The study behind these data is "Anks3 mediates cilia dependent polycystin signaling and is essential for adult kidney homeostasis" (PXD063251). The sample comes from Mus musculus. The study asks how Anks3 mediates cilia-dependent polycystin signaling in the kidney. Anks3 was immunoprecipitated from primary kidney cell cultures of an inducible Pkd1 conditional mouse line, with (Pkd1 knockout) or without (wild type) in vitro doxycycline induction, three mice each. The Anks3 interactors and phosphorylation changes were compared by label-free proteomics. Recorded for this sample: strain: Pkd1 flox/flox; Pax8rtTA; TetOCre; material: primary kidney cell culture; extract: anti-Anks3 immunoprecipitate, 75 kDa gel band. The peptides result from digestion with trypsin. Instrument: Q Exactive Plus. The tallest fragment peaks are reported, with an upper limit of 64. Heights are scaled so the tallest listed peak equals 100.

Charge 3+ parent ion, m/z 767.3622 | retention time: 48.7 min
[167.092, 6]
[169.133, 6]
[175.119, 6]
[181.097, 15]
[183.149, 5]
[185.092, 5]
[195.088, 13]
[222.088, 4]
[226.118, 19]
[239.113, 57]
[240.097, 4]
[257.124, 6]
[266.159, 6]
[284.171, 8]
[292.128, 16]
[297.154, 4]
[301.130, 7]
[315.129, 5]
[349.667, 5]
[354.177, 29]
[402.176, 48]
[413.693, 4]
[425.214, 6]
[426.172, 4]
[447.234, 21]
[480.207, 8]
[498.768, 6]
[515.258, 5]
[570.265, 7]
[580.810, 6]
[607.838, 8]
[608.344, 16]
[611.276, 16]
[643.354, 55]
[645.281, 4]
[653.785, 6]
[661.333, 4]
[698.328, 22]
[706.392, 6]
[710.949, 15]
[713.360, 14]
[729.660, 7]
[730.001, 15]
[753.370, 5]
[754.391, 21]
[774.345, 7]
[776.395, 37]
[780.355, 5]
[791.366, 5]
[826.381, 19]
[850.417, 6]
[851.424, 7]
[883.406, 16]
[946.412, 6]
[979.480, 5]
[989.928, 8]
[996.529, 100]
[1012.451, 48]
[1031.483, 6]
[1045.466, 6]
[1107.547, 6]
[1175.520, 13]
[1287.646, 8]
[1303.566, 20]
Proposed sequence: THYPAQQGEYQ[+0.9840]PQQPVYHK
Reliability: likely, 70%
Other candidates: THYPAQQGEYQPQQPVYHK via the M+1 peak (unlikely, 30%)
Source protein: BAG family molecular chaperone regulator 3 (Bag3, Q9JLV1)
Precursor neutral mass: 2299.065 Da
Identified fragments (top candidate): 226.12 is internal PQ; 239.11 is b2; 257.12 is internal QQ; 266.16 is y2-H2O; 284.17 is y2; 297.15 is internal PAQ; 301.13 is internal HY; 315.13 is internal QGE; 349.67 is b6 2+; 354.18 is internal PQQ; 402.18 is b3; 413.69 is b7 2+; 425.21 is internal PAQQ; 447.23 is y3; 498.77 is y8 2+; 570.27 is b5; 611.28 is internal PAQQGE; 643.35 is y5; 698.33 is b6; 713.36 is internal PQQPVY; 754.39 is y6-NH3; 826.38 is b7; 883.41 is b8; 996.53 is y8; 1012.45 is b9; 1031.48 is y17 2+; 1175.52 is b10